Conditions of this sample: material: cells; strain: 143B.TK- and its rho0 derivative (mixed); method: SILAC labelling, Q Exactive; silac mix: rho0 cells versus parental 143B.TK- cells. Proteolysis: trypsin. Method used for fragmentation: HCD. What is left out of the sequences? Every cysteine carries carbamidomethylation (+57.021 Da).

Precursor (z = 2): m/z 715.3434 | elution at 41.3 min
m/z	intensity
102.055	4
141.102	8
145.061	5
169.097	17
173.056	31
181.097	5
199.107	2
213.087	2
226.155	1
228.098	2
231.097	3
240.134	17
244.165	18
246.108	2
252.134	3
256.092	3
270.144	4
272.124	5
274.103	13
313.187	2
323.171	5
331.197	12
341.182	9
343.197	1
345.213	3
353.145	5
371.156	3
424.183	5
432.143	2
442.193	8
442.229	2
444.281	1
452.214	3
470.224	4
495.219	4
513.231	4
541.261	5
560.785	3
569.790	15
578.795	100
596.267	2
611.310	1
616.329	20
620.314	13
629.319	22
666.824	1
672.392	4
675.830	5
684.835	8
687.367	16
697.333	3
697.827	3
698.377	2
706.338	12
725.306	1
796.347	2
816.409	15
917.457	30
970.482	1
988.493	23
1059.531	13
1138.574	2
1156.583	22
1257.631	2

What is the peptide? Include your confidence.
[Carbamyl]-ETPAATEAPSSTPK, probability 99%

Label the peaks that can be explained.
102.06: imm(E), 141.10: int. PA-CO, 145.06: a1, 169.10: int. PA, 173.06: b1, 181.10: int. TP-H2O, 199.11: int. TP, 213.09: int. TE-H2O, 226.16: y2-H2O, 231.10: int. TE, 240.13: int. PAA, 244.17: y2, 246.11: a2, 252.13: int. TPA-H2O, 256.09: b2-H2O, 270.14: int. TPA, 272.12: int. PSS, 274.10: b2, 341.18: int. TPAA, 345.21: y3, 353.15: b3-H2O, 371.16: b3, 424.18: b4-H2O, 442.19: b4, 470.22: int. PAATE, 495.22: b5-H2O, 513.23: b5, 541.26: int. PAATEA, 569.79: y12-H2O^2+, 578.80: y12^2+, 596.27: b6-H2O, 616.33: y6, 620.31: y13-H2O^2+, 629.32: y13^2+, 687.37: y7, 706.34: precursor-H2O^2+, 725.31: b7-H2O, 796.35: b8-H2O, 816.41: y8, 917.46: y9, 970.48: y10-H2O, 988.49: y10, 1059.53: y11, 1138.57: y12-H2O, 1156.58: y12, 1257.63: y13